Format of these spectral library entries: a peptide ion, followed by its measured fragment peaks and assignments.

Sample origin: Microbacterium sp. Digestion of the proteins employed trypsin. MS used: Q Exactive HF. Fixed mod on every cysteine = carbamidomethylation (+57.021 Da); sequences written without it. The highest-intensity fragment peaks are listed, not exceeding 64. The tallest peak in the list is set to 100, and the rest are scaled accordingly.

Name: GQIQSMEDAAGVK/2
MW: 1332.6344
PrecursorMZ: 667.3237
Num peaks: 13
129.102 20 y1-H2O
130.087 8 y1-NH3
147.112 7 y1
169.060 27 b2-NH3
175.120 9
186.087 100 b2
228.098 7
299.171 13 b3
359.027 24
445.275 7 y5
560.303 9 y6
907.419 39 y9
1035.463 9
Certainty: confident